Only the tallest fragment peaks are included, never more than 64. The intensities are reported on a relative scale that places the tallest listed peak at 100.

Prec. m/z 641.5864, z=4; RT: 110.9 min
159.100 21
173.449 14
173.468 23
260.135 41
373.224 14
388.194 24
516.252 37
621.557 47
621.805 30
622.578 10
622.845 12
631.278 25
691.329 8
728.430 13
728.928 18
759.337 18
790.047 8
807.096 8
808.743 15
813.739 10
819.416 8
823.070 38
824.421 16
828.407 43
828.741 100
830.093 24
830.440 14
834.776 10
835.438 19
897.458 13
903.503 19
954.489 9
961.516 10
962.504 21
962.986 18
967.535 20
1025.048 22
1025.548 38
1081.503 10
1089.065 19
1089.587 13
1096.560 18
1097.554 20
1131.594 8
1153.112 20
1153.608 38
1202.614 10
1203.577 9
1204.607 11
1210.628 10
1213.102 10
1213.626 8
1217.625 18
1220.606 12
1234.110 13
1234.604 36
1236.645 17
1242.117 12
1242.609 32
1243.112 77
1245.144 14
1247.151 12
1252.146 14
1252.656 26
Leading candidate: QNQQDQHQTQVLEQSILRLEK
How sure: 0.90
Formula: C107H179N35O38
Bond coverage: 8 of 20
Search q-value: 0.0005
Protein match: Palmdelphin (Palmd, Q9JHU2)
Location: 67-87
Annotation:
- z(3), 373.22
- z(15)²⁺, 903.50
- z(16)²⁺, 967.54
- z(17)²⁺, 1025.05
- z(18)²⁺, 1089.07
- c(2), 260.14
- c(3), 388.19
- c(4), 516.25
- c(5), 631.28
- c(6), 759.34
- c(18)²⁺, 1096.56
- c(19)²⁺, 1153.11
- c(20)²⁺, 1217.63
- z(17)²⁺ isotope, 1025.55
- c(19)²⁺ isotope, 1153.61

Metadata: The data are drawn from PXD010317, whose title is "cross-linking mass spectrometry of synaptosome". The sample material stems from Mus musculus. Sample details: run type: fraction series; strain: C57BL/6; material: hippocampus; extract: synaptosome fraction; treatment: DSSO cross-linking; fraction: SCX fraction 17. The digesting enzyme was trypsin. The measurements used LTQ Orbitrap Elite as the mass spectrometer and ETD for fragmentation.